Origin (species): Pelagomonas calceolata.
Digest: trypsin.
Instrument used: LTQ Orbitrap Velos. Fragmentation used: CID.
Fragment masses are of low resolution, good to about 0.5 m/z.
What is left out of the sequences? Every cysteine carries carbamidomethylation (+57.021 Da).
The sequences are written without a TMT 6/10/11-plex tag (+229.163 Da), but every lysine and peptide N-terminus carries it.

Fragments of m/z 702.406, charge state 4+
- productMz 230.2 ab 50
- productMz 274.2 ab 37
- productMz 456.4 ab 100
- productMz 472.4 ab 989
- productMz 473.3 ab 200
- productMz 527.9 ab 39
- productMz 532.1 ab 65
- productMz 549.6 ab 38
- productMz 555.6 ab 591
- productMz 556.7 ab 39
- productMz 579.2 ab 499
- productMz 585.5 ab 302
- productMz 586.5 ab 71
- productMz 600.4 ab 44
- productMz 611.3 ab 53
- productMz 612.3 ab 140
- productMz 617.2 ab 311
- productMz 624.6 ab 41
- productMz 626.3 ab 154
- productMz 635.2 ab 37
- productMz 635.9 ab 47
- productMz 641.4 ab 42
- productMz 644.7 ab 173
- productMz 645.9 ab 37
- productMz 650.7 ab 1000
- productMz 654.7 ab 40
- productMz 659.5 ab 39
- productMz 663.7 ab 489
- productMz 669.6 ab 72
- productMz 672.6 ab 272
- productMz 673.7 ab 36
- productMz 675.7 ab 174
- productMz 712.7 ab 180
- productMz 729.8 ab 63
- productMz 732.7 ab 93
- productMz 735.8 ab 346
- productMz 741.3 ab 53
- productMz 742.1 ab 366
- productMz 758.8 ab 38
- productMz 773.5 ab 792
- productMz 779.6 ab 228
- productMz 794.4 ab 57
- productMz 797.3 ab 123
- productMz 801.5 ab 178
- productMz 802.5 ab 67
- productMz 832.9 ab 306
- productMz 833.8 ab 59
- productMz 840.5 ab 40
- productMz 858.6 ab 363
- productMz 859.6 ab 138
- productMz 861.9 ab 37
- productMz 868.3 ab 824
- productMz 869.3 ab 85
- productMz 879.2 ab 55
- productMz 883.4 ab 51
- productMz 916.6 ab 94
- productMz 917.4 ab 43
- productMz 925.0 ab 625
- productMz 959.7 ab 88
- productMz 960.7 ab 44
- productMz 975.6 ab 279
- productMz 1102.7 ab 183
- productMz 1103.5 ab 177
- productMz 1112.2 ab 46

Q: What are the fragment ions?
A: y_4 at 472.4, y_5 at 585.5, y_7 at 801.5, y_8 at 858.6, y_9 at 959.7, b_5^2+ at 456.4, b_8^2+ at 626.3, b_9^2+ at 675.7, b_11^2+ at 797.3, b_12^2+ at 832.9, b_13^2+ at 868.3, b_14^2+ at 925.0, y_8-H2O at 840.5, b_18-H2O^2+ at 1102.7, y_4 13C at 473.3, y_5 13C at 586.5, y_7 13C at 802.5, y_8 13C at 859.6, y_9 13C at 960.7

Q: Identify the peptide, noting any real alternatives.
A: LGPGKPLEVDQAALTGESLPVTR [0.99]

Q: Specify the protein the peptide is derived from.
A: Plasma membrane ATPase (PCAL00307_LOCUS6891, A0A7S4E5U2), residues 184 to 206; it is shared, with other genes numbering 1.